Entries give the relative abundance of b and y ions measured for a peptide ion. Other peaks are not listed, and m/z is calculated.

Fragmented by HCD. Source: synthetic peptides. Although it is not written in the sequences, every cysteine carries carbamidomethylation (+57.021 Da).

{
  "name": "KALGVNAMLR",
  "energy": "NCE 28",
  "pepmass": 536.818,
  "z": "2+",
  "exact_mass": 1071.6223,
  "ions": [[175.119, 20, "y1"], [200.139, 18, "b2"], [288.203, 4, "y2"], [313.223, 16, "b3"], [370.245, 2, "b4"], [419.243, 5, "y3"], [437.252, 5, "y8 2+"], [469.313, 7, "b5"], [490.281, 10, "y4"], [604.324, 24, "y5"], [703.392, 13, "y6"], [760.413, 58, "y7"], [873.497, 82, "y8"], [898.518, 4, "b9"], [944.535, 100, "y9"]]
}

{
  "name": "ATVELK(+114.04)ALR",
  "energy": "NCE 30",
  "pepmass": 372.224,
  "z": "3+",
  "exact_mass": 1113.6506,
  "ions": [[173.092, 33, "b2"], [175.119, 37, "y1"], [288.203, 29, "y2"], [301.193, 6, "y4 2+"], [357.735, 19, "y5 2+"], [359.240, 100, "y3"], [401.203, 4, "b4"], [422.256, 2, "y6 2+"], [470.777, 2, "b8 2+"], [471.790, 4, "y7 2+"], [514.287, 1, "b5"], [601.378, 45, "y4"], [714.462, 58, "y5"], [843.505, 57, "y6"]]
}

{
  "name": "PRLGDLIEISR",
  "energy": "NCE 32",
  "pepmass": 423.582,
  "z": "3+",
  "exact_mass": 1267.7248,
  "ions": [[175.119, 15, "y1"], [254.161, 4, "b2"], [262.151, 17, "y2"], [270.150, 19, "b5 2+"], [326.692, 2, "b6 2+"], [375.235, 32, "y3"], [424.267, 2, "b4"], [504.278, 92, "y4"], [539.294, 100, "b5"], [617.362, 12, "y5"], [652.378, 71, "b6"], [765.462, 7, "b7"], [894.504, 3, "b8"]]
}

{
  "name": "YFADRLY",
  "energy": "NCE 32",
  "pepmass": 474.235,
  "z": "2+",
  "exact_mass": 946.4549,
  "ions": [[182.081, 2, "y1"], [295.165, 1, "y2"], [311.139, 6, "b2"], [451.266, 14, "y3"], [566.293, 13, "y4"], [637.330, 100, "y5"], [653.304, 2, "b5"], [784.399, 46, "y6"]]
}

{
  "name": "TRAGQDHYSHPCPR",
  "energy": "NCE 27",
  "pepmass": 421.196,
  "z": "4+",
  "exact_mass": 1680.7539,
  "ions": [[175.119, 3, "y1"], [258.156, 1, "b2"], [265.131, 100, "y4 2+"], [272.172, 24, "y2"], [333.661, 2, "y5 2+"], [351.828, 5, "y8 3+"], [377.177, 2, "y6 2+"], [383.683, 9, "b7 2+"], [385.176, 4, "b10 3+"], [386.215, 2, "b4"], [390.170, 1, "y9 3+"], [432.202, 20, "y3"], [458.708, 7, "y7 2+"], [465.215, 7, "b8 2+"], [475.542, 1, "y12 3+"], [508.731, 16, "b9 2+"], [514.273, 3, "b5"], [527.238, 4, "y8 2+"], [529.255, 34, "y4"], [577.260, 15, "b10 2+"], [584.751, 2, "y9 2+"], [629.300, 12, "b6"], [753.346, 2, "y6"], [766.359, 4, "b7"], [929.422, 5, "b8"], [1016.454, 7, "b9"]]
}

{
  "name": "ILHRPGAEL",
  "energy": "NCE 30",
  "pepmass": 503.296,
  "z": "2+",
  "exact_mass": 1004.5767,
  "ions": [[132.102, 9, "y1"], [227.175, 10, "b2"], [364.234, 10, "b3"], [373.227, 3, "b7 2+"], [390.212, 100, "y7 2+"], [437.748, 18, "b8 2+"], [446.754, 48, "y8 2+"], [486.256, 23, "y5"], [520.335, 13, "b4"], [642.357, 19, "y6"], [779.416, 69, "y7"], [874.489, 8, "b8"], [892.500, 12, "y8"]]
}

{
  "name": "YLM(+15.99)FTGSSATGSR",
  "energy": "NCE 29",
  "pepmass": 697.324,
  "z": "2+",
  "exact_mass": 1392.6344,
  "ions": [[175.119, 4, "y1"], [262.151, 1, "y2"], [277.155, 34, "b2"], [319.172, 9, "y3"], [420.220, 12, "y4"], [424.190, 63, "b3"], [491.257, 10, "y5"], [559.251, 28, "y11 2+"], [571.258, 5, "b4"], [578.289, 18, "y6"], [615.793, 8, "y12 2+"], [665.321, 48, "y7"], [672.306, 5, "b5"], [722.343, 96, "y8"], [823.390, 85, "y9"], [970.459, 100, "y10"], [1117.494, 33, "y11"], [1230.578, 1, "y12"]]
}

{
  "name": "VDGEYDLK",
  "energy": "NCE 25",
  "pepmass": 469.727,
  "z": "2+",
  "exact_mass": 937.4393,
  "ions": [[147.113, 5, "y1"], [215.103, 40, "b2"], [260.197, 20, "y2"], [272.124, 3, "b3"], [375.224, 4, "y3"], [401.167, 3, "b4"], [538.287, 17, "y4"], [667.330, 3, "y5"], [679.257, 3, "b6"], [724.351, 96, "y6"], [839.378, 100, "y7"]]
}

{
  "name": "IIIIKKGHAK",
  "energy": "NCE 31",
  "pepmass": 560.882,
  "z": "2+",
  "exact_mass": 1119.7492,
  "ions": [[147.113, 15, "y1"], [218.150, 14, "y2"], [227.175, 68, "b2"], [334.714, 3, "y6 2+"], [340.259, 31, "b3"], [355.209, 5, "y3"], [391.256, 9, "y7 2+"], [412.230, 15, "y4"], [447.798, 100, "y8 2+"], [453.344, 4, "b4"], [487.829, 9, "b9 2+"], [504.340, 24, "y9 2+"], [540.325, 20, "y5"], [668.420, 35, "y6"], [781.504, 49, "y7"], [894.588, 65, "y8"], [903.614, 8, "b8"], [974.651, 4, "b9"]]
}